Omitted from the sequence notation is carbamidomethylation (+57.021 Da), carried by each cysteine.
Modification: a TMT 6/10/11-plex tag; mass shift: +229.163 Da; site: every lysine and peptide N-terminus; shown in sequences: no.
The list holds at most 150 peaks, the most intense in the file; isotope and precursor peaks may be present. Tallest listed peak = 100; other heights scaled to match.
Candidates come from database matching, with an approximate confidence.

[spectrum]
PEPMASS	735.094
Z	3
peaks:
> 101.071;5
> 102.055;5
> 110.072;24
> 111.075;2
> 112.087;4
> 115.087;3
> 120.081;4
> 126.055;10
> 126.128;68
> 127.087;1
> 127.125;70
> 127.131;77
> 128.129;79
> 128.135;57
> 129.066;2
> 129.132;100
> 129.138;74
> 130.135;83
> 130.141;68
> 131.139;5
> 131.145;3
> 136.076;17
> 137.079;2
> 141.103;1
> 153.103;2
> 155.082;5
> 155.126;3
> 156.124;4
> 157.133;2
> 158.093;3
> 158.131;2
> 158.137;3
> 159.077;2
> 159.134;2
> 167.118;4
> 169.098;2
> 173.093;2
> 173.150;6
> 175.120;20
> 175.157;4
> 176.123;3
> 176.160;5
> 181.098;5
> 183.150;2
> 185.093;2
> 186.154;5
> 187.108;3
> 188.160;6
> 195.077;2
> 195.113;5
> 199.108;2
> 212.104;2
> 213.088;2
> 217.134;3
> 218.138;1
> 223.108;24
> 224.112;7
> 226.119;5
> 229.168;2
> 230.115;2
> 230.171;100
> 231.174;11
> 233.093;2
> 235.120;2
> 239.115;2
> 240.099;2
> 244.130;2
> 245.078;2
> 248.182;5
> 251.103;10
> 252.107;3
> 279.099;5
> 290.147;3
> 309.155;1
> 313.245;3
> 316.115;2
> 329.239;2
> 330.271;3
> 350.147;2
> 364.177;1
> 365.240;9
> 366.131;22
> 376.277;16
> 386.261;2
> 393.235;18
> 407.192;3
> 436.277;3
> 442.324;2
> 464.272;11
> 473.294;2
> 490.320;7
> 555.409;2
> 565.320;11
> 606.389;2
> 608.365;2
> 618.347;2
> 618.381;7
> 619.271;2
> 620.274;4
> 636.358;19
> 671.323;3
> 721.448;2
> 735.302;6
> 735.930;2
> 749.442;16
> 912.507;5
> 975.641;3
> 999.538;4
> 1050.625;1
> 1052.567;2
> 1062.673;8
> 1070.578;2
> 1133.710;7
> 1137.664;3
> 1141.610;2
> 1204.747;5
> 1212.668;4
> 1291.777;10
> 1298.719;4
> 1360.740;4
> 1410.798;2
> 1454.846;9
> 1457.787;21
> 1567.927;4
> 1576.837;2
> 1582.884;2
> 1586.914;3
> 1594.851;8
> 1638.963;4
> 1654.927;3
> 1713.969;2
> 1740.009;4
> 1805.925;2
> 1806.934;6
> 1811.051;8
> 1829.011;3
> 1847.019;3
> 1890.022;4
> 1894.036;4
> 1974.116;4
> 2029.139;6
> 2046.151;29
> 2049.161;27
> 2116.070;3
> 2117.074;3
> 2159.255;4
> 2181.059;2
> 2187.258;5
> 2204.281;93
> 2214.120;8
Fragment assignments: y(1) at 376.277, y(2) at 490.320, y(3) at 618.381, y(4) at 975.641, y(5) at 1062.673, y(6) at 1133.710, y(7) at 1204.747, y(8) at 1291.777, y(9) at 1454.846, y(10) at 1567.927, y(11) at 1638.963, y(12) at 1740.009, y(13) at 1811.051, b(1) at 393.235, b(2) at 464.272, b(3) at 565.320, b(4) at 636.358, b(5) at 749.442, b(6) at 912.507, b(7) at 999.538, b(8) at 1070.578, b(9) at 1141.610, b(12) at 1713.969, y(2)-NH3 at 473.294, b(4)-H2O at 618.347, b(8)-H2O at 1052.567, a(1) at 365.240, a(2) at 436.277, a(4) at 608.365, a(5) at 721.448, internal-SAA-H2O at 212.104, internal-ATA-H2O at 226.119, internal-SAA at 230.115, internal-ATA at 244.130, imm(Q) at 101.071, imm(Y) at 136.076, intact tag at 230.171, tag reporter at 126.128, tag reporter at 127.125, tag reporter at 127.131, tag reporter at 128.129, tag reporter at 128.135, tag reporter at 129.132, tag reporter at 129.138, tag reporter at 130.135, tag reporter at 130.141, tag reporter at 131.139, tag reporter at 131.145, imm(Y) isotope at 137.079, intact tag isotope at 231.174
First choice: YATALYSAASKQNK
Est. probability: 0.99
Molecular formula: C91[13C]12H166N21[15N]3O28
Calculated monoisotopic mass: 2202.2617 Da
Matched intensity: 65%
Cleavages seen: 13 of 13
Organism: Homo sapiens
Measured neutral mass: 2202.260 Da

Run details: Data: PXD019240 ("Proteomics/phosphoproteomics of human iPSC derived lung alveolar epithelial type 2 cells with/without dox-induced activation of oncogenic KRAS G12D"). Origin (species): Homo sapiens. Recorded for this sample: strain: iPSC line with NKX2-1 GFP and SFTPC tdTomato reporters; material: iPSC-derived alveolar epithelial type 2 cells; genotype: doxycycline-inducible KRAS G12D in AAVS1; extract: whole proteome; tmt mix: doxycycline vs vehicle. The digestion used trypsin. The mass spectrometer used for acquisition was Q Exactive HF-X. The software merged each recognised isotope cluster into one peak at charge 1.